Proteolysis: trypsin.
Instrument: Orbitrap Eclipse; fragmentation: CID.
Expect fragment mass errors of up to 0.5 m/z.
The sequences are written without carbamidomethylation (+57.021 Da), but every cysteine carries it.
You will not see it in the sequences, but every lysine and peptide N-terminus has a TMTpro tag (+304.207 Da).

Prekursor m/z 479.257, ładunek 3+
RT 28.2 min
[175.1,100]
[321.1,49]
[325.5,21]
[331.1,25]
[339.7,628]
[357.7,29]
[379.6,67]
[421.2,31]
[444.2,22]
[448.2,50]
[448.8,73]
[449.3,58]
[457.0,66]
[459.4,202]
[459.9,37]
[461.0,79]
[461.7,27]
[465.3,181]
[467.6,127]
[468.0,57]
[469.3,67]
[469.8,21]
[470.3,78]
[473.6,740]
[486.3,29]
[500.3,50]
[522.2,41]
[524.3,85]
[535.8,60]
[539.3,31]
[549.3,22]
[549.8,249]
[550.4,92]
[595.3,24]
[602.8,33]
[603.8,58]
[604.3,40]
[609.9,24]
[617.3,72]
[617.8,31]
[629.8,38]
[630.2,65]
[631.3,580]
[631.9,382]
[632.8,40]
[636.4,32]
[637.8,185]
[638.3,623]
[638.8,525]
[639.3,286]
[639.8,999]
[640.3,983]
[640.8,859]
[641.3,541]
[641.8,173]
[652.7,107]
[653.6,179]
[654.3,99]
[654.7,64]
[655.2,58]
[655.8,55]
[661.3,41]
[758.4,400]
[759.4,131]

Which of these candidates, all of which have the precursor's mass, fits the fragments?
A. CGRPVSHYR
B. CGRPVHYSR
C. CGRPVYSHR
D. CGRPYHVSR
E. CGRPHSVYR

It's E: CGRPHSVYR.

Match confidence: 0.99
Peaks accounted for: 175.1 = y(1) | 339.7 = b(3) 2+ | 465.3 = b(1) | 473.6 = prec-H2O 3+ | 486.3 = y(8) 2+ | 522.2 = b(2) | 524.3 = y(4) | 549.8 = b(7) 2+ | 631.3 = b(8) 2+ | 758.4 = y(6) | 759.4 = y(6) 13C